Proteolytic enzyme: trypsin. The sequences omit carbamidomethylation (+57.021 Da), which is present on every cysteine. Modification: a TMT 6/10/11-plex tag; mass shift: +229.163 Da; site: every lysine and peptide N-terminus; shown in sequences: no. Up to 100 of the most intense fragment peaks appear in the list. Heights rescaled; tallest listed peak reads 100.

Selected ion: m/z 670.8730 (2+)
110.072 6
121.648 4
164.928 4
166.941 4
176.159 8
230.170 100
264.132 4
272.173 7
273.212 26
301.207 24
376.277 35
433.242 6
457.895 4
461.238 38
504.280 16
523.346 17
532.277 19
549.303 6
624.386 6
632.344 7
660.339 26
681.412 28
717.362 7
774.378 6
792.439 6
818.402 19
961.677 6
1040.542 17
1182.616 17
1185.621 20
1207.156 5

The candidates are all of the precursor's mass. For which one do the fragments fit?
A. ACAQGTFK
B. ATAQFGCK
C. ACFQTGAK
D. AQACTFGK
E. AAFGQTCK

It's A: ACAQGTFK.

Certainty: 99%
Ions assigned: 230.170 whole tag, 273.212 a1, 301.207 b1, 376.277 y1, 433.242 a2, 461.238 b2, 504.280 a3, 523.346 y2, 532.277 b3, 624.386 y3, 632.344 a4, 660.339 b4, 681.412 y4, 717.362 b5, 792.439 y5-NH3, 818.402 b6, 1040.542 y7